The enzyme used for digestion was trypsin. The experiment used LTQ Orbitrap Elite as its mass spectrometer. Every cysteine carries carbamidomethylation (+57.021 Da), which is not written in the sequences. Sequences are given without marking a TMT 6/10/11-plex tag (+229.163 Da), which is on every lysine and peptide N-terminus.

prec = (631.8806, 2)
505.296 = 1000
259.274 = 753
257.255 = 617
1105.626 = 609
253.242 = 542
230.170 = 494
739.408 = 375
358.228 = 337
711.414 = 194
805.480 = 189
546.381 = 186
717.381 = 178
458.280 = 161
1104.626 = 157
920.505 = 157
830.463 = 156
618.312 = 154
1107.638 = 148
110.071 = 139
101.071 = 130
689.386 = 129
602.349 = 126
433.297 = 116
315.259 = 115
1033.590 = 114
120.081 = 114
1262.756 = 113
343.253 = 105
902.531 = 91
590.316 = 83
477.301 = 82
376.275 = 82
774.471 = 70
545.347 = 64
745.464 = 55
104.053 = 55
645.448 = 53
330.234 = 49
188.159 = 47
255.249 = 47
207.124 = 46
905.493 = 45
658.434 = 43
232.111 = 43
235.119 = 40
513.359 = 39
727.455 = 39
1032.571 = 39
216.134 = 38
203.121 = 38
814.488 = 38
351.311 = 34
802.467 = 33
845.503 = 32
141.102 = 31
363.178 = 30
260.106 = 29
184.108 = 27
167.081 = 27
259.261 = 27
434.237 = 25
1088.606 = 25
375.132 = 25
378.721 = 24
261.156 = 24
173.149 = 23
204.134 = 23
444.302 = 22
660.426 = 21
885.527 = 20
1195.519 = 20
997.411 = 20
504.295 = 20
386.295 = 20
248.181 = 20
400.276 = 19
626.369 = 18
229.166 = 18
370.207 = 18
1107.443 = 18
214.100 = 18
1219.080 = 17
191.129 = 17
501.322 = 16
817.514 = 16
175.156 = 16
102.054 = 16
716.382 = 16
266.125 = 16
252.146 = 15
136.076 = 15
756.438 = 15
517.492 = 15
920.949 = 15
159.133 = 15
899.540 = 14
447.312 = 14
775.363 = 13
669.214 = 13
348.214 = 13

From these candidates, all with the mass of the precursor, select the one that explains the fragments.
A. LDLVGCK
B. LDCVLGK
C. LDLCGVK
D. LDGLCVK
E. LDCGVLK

B
Per candidate, the matched b and y ions number 6 for A, 11 for B, 5 for C, 5 for D and 7 for E.

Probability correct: 99%
Assignments:
230.170	whole tag
315.259	a1
343.253	b1
376.275	y1
433.297	y2
458.280	b2
546.381	y3
590.316	a3
618.312	b3
645.448	y4
689.386	a4
717.381	b4
802.467	a5
805.480	y5
830.463	b5
920.505	y6
1262.756	parent